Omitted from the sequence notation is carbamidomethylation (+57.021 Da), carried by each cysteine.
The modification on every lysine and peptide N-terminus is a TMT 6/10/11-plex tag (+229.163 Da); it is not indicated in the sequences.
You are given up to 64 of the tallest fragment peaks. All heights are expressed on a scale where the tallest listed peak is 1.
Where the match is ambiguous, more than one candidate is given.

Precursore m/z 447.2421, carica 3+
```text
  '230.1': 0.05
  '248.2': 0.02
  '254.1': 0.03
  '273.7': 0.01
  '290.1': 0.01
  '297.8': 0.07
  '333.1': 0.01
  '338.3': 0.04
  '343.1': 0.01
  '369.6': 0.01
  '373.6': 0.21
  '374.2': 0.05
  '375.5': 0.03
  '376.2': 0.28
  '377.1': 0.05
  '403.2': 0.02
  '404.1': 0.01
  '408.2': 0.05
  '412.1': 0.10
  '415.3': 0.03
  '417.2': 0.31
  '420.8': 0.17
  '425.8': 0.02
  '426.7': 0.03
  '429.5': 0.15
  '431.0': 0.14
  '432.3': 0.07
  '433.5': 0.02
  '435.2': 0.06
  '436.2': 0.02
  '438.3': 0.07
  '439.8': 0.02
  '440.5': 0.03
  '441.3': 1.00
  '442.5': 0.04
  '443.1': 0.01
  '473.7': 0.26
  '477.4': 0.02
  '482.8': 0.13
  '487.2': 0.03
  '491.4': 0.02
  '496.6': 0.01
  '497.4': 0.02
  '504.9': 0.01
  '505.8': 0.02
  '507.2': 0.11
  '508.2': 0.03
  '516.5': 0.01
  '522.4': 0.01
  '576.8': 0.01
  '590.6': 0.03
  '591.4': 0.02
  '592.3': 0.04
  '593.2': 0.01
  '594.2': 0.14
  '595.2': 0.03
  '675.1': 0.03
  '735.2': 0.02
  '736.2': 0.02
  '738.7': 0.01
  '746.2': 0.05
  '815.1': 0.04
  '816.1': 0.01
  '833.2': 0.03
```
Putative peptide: GMQEASMK
Confidence: 0.98
Chemical formula: C50[13C]8H100N12[15N]2O17S2; Mass error: +0.2 ppm; Bond coverage: 4 of 7; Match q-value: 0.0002; Precursor neutral mass: 1338.704 Da
What each peak is: b4^2+ (338.3), b5^2+ (373.6), y1 (376.2), y1 M+1 (377.1), b6^2+ (417.2), precursor-H2O^3+ (441.3), b7-H2O^2+ (473.7), b7^2+ (482.8), y2 (507.2), y2 M+1 (508.2), y3 (594.2), y3 M+1 (595.2), b5 (746.2), b6 (833.2)

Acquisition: The specimen is from Mus musculus. Proteins were cut into peptides with trypsin. Which fragmentation method? CID. Low-resolution MS/MS; allow 0.5 m/z on fragment masses.